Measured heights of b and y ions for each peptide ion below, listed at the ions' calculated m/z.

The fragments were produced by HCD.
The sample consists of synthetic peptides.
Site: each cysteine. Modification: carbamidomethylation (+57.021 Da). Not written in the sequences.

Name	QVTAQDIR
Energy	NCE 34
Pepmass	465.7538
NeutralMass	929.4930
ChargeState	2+
Product m/z|I(rel)|ion
175.119|20|y1
228.134|5|b2
266.148|2|y4++
288.203|100|y2
301.666|1|y5++
329.182|2|b3
400.219|1|b4
403.230|13|y3
528.278|1|b5
531.289|23|y4
602.326|25|y5
643.305|1|b6
703.373|63|y6
756.389|1|b7
802.442|5|y7
$$$$

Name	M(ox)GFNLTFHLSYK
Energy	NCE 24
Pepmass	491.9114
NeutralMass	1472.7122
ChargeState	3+
Product m/z|I(rel)|ion
147.113|23|y1
205.064|28|b2
310.176|8|y2
324.179|35|y5++
352.133|24|b3
397.208|23|y3
397.713|62|y6++
448.237|76|y7++
466.175|10|b4
482.721|8|b8++
504.779|59|y8++
510.292|43|y4
539.263|3|b9++
561.801|85|y9++
579.260|16|b5
582.779|4|b10++
635.335|52|y10++
647.351|46|y5
663.846|100|y11++
680.307|3|b6
794.420|47|y6
827.376|1|b7
895.467|36|y7
1008.551|8|y8
1122.594|4|y9
1164.551|1|b10
$$$$

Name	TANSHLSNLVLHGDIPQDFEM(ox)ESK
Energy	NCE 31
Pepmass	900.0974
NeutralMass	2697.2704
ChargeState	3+
Product m/z|I(rel)|ion
147.113|15|y1
173.092|24|b2
234.145|34|y2
287.135|8|b3
363.187|10|y3
374.167|7|b4
469.738|9|b9++
510.223|19|y4
511.226|37|b5
519.272|2|b10++
563.740|13|y9++
624.310|41|b6
639.265|9|y5
644.344|32|b12++
672.855|9|b13++
711.342|9|b7
730.368|100|b14++
774.835|22|y13++
786.334|21|y6
786.910|35|b15++
825.385|23|b8
831.377|10|y14++
901.361|11|y7
938.469|55|b9
956.979|13|b18++
1030.513|6|b19++
1037.537|52|b10
1037.991|13|y18++
1094.533|15|y19++
1095.035|14|b20++
1126.472|92|y9
1150.621|40|b11
1163.063|5|y20++
1168.552|4|b21++
1239.556|10|y10
1263.600|3|y22++
1287.680|9|b12
1354.583|7|y11
1411.605|28|y12
1459.729|7|b14
1548.663|9|y13
1572.813|7|b15
1661.748|4|y14
$$$$

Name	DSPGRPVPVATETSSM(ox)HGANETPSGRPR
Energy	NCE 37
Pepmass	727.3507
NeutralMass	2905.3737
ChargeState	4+
Product m/z|I(rel)|ion
175.119|11|y1
203.066|21|b2
257.124|6|b5++
272.172|20|y2
305.651|5|b6++
335.193|24|y6++
355.185|13|b7++
385.717|42|y7++
403.711|49|b8++
426.881|11|y12+++
453.246|13|b9++
488.764|16|b10++
504.904|5|y14+++
513.242|21|b5
533.915|6|y15+++
542.778|9|y10++
571.289|75|y11++
589.277|7|b17+++
610.294|12|b6
639.819|67|y12++
669.379|31|y6
709.363|100|b7
713.336|11|y13++
756.852|25|y14++
770.427|12|y7
800.368|25|y15++
850.892|36|y16++
869.761|6|y25+++
883.412|48|b17++
902.112|7|y26+++
905.484|44|b9
911.923|5|b18++
915.413|21|y17++
947.442|12|b19++
965.937|22|y18++
976.521|38|b10
1001.456|24|y19++
1050.990|5|y20++
1077.569|10|b11
1084.549|6|y10
1099.516|7|y21++
1141.571|7|y11
1206.611|10|b12
1307.659|5|b13
$$$$

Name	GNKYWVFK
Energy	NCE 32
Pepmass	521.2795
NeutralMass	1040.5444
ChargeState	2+
Product m/z|I(rel)|ion
147.113|64|y1
172.072|15|b2
294.181|100|y2
300.167|8|b3
325.158|2|b5++
393.250|31|y3
435.747|23|y6++
463.230|19|b4
492.769|11|y7++
579.329|45|y4
649.309|14|b5
742.392|78|y5
748.378|19|b6
870.487|26|y6
895.446|5|b7
$$$$

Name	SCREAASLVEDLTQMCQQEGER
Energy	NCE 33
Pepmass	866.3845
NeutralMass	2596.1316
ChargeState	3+
Product m/z|I(rel)|ion
175.119|48|y1
361.183|54|y3
438.206|34|b8++
490.226|34|y4
609.775|36|b11++
618.284|40|y5
675.288|25|b6
716.840|16|b13++
746.343|40|y6
762.320|44|b7
875.404|91|b8
906.373|100|y7
974.472|38|b9
1037.414|97|y8
1103.515|32|b10
1165.472|48|y9
1218.542|75|b11
1266.520|54|y10
$$$$

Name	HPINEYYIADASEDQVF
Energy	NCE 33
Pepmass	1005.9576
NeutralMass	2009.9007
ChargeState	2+
Product m/z|I(rel)|ion
166.086|18|y1
235.119|40|b2
265.155|22|y2
348.203|12|b3
515.753|33|b8++
551.272|25|b9++
591.289|15|b5
608.785|19|b10++
754.352|49|b6
917.415|100|b7
923.418|8|b16++
1030.499|70|b8
1101.536|43|b9
1216.563|35|b10
1287.600|37|b11
1374.632|14|b12
$$$$

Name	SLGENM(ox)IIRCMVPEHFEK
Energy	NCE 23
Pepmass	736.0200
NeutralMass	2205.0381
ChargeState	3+
Product m/z|I(rel)|ion
147.113|7|y1
201.123|24|b2
393.693|8|y6++
560.283|4|y4
595.786|14|b10++
661.307|13|b11++
666.813|15|y10++
710.841|14|b12++
723.355|12|y11++
779.897|10|y12++
786.378|63|y6
853.415|7|y13++
874.434|5|b8
885.446|12|y7
910.436|17|y14++
974.958|7|y15++
1003.468|100|y16++
$$$$

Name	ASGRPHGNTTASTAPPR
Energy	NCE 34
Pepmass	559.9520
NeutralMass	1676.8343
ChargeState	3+
Product m/z|I(rel)|ion
159.076|15|b2
175.119|21|y1
369.224|52|y3
372.199|15|b4
389.191|60|b8++
439.715|31|b9++
440.262|29|y4
490.239|22|b10++
525.757|23|b11++
541.309|68|y5
606.311|22|b6
628.341|100|y6
663.332|15|b7
699.378|79|y7
760.390|22|y15++
777.375|16|b8
800.426|35|y8
803.906|42|y16++
$$$$

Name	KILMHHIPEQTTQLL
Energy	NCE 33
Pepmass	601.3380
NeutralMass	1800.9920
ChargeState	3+
Product m/z|I(rel)|ion
132.102|100|y1
242.186|8|b2
245.186|49|y2
355.270|3|b3
380.718|6|b6++
437.260|18|b7++
485.786|3|b8++
486.311|3|b4
550.308|25|b9++
614.337|46|b10++
623.370|12|b5
658.852|3|y11++
664.861|16|b11++
703.398|1|y6
715.385|15|b12++
760.429|13|b6
779.414|22|b13++
780.914|2|y13++
835.956|3|b14++
873.513|53|b7
1099.608|5|b9
1227.667|3|b10
$$$$

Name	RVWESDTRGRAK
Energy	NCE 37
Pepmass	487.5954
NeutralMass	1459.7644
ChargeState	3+
Product m/z|I(rel)|ion
147.113|3|y1
218.150|2|y2
221.632|1|b3++
256.177|4|b2
286.153|2|b4++
294.190|2|y5++
329.669|1|b5++
344.714|100|y6++
431.272|11|y4
442.256|9|b3
445.744|4|y8++
510.265|2|y9++
571.299|13|b4
603.305|6|y10++
622.318|1|b10++
652.839|4|y11++
657.837|2|b11++
658.331|9|b5
773.358|72|b6
874.405|2|b7
890.480|1|y8
$$$$

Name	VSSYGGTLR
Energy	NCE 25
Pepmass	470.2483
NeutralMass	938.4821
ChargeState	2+
Product m/z|I(rel)|ion
175.119|3|y1
187.108|37|b2
274.140|3|b3
288.203|1|y2
333.682|5|y6++
377.198|6|y7++
389.251|2|y3
420.714|4|y8++
437.203|1|b4
446.272|14|y4
494.225|1|b5
503.294|73|y5
666.357|37|y6
753.389|100|y7
840.421|64|y8
$$$$